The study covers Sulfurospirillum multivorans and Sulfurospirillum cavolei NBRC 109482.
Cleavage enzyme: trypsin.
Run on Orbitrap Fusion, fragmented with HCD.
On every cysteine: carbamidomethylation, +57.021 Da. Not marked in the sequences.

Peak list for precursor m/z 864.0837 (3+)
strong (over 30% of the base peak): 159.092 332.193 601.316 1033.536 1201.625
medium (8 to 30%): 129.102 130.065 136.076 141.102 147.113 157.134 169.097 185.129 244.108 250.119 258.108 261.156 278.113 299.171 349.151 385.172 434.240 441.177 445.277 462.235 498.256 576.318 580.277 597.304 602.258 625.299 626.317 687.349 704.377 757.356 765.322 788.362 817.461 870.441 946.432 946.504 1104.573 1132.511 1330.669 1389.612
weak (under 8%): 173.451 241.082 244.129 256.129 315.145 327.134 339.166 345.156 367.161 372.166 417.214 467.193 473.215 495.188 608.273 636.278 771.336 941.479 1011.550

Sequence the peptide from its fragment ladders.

Converting the precursor at m/z 864.0837 (3+) to neutral mass gives 2589.229 Da.

y series | from C-terminus | start H2O + H+ (19.018):
y1 147.113: +128.095 = K
y2 261.156: +114.043 = N
y3 332.193: +71.037 = A
y4 445.277: +113.084 = L/I
y5 576.318: +131.041 = M
y6 704.377: +128.059 = Q
y7 817.461: +113.084 = L/I
y8 946.504: +129.043 = E
y9 1033.536: +87.032 = S
y10 1104.573: +71.037 = A
y11 1201.625: +97.052 = P
y12 1330.669: +129.044 = E
Mass difference, last y ion to MH+: 1259.57 = a stretch that the mass alone does not identify

Start at 1.007 (a proton) and follow the b series from the N-terminus:
b2 185.129: +184.122 = a gap, perhaps A + L/I
b3 299.171: +114.042 = N
b4 462.235: +163.064 = Y
b5 625.299: +163.064 = Y
b6 788.362: +163.063 = Y
b8 946.432: +158.070 = a gap, perhaps A + S, or G + T
b9 1132.511: +186.079 = W
b11 1389.612: +257.101 = a gap, perhaps A + W, or C(+57.02) + P, or E + Q

Joining the ladders at b 1132.511 and y 1330.669: 128.06 = Q

Partial sequence: [gap 184.122]NYYY[gap 158.070]WQEPASELQMLANK. L is written for L/I.

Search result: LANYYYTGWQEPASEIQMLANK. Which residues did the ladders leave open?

184.122 Da is LA, whose residues add up to 184.121.
158.070 Da is TG, whose residues add up to 158.069.
The peptide's calculated mass is 2589.221 Da.

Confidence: very high
Matched peaks:
129.102,y1-H2O+
136.076,immonium Y
141.102,int. PA-CO
147.113,y1+
157.134,a2+
159.092,immonium W
169.097,int. PA
185.129,b2+
244.108,int. GW
244.129,y2-NH3+
250.119,int. NY-CO
256.129,int. PAS
258.108,int. QE
261.156,y2+
278.113,int. NY
299.171,b3+
315.145,int. WQ
327.134,int. YY
332.193,y3+
345.156,int. TGW
349.151,int. ANY
372.166,int. GWQ
385.172,int. EPAS
434.240,a4+
441.177,int. NYY
445.277,y4+
462.235,b4+
473.215,int. TGWQ
498.256,int. PASEI
576.318,y5+
597.304,a5+
601.316,y11++
608.273,b5-NH3+
625.299,b5+
626.317,int. PASEIQ
687.349,y6-NH3+
704.377,y6+
771.336,b6-NH3+
788.362,b6+
817.461,y7+
946.432,b8+
946.504,y8+
1033.536,y9+
1104.573,y10+
1132.511,b9+
1201.625,y11+
1330.669,y12+
1389.612,b11+